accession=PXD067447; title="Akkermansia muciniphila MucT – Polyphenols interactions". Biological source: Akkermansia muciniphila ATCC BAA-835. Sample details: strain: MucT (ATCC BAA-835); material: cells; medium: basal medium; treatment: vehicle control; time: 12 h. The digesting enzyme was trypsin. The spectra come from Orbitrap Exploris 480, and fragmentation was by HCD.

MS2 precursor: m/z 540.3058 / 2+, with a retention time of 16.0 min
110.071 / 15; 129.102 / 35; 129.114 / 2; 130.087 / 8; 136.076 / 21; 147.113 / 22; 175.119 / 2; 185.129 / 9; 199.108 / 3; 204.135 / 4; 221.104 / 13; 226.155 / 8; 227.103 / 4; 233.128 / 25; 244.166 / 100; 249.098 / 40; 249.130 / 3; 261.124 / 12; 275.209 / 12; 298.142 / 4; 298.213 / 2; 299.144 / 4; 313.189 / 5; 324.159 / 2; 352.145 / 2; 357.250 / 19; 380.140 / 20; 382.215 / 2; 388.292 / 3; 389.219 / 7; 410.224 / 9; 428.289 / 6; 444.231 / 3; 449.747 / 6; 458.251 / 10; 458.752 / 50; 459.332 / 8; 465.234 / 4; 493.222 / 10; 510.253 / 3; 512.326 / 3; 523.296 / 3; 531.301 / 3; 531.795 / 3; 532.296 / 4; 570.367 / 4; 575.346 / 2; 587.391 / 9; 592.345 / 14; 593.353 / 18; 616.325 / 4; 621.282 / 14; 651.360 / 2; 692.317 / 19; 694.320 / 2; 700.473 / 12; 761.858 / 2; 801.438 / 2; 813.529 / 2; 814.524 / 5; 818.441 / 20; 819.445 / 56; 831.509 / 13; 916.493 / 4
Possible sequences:
* [Gln->pyro-Glu]-QHMLQAIKK (0.99)
PTMs: cyclisation to pyroglutamate on the N-terminus; Error: +1.2 ppm; Bonds covered: 7 of 8; From protein: TPR repeat-containing protein (Amuc_1776, B2UMN8); Measured neutral mass: 1078.597 Da; Order taken from the database: Q1-H2
Assigned peaks: b2 249.098, y1-H2O 129.102, y1 147.113, b3 380.140, b6 692.317, Imm-H 110.071, b5 621.282, a2 221.104, y7 831.509, y2 275.209, y6 700.473, b8-H2O 2+ 458.251, b4 493.222, y5 587.391, y4 459.332, y1-NH3 130.087, LQA internal 313.189, y5-NH3 570.367, prec-NH3 2+ isotope 532.296, MLQA internal 444.231, prec-NH3 2+ 531.795, HMLQ internal 510.253, prec-H2O 2+ 531.301, y3 388.292, a3 352.145